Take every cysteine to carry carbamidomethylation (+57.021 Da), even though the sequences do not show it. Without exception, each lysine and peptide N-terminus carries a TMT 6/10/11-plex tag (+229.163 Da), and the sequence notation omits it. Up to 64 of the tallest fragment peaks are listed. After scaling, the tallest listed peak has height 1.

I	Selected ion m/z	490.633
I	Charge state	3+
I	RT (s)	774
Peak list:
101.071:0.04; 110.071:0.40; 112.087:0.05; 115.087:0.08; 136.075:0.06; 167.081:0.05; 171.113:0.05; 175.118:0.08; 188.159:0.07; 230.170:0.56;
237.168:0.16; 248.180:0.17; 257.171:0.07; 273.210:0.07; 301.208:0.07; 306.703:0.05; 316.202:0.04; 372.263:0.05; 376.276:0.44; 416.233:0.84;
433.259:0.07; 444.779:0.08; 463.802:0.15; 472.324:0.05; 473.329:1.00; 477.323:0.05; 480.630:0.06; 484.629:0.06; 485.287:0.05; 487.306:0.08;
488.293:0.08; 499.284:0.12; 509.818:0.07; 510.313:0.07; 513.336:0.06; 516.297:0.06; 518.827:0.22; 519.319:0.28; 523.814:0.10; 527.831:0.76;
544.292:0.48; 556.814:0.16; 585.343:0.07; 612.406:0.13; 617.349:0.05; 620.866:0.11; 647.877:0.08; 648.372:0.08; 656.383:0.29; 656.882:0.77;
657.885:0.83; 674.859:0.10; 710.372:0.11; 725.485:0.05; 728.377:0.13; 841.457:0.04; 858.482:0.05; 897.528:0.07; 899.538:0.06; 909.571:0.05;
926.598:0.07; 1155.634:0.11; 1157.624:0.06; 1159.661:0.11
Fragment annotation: y1 +K (376.276) | y2 +P (473.329) | y2^2 (237.168) | y6 (926.598) | y6^2 (463.802) | y7^2 +Q (527.831) | y8^2 +D (585.343) | b1 +A (301.208) | b2 +D (416.233) | b3 +Q (544.292) | b5 +PS (728.377) | b6 +L (841.457) | b7^2 +R (499.284) | y3-17 (612.406) | y3-17^2 (306.703) | y4-17 (725.485) | y6-17 (909.571) | y7-18^2 (518.827) | y7-17^2 (519.319) | b5-18 (710.372) | a1 (273.210) | a3 (516.297) | parent-18^3 (484.629) | immonium Q (101.071) | immonium R-17 (112.087) | whole tag (230.170)
Best candidate: ADQPSLRPK
How sure: 0.99
Mods: only the fixed ones
Theoretical neutral mass: 1468.8768 Da
Protein: Collagen alpha-2(I) chain (COL1A2, P02467)
Organism: Gallus gallus
Measured neutral mass: 1468.877 Da
Residues the ladder does not order: P4-S5

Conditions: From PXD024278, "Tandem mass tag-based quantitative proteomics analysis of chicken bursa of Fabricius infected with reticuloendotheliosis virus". Source organism: Gallus gallus. Experimental condition: strain: specific-pathogen-free chicken; material: bursa of Fabricius; fraction: 8. Digested with trypsin. Acquired on Q Exactive Plus with HCD.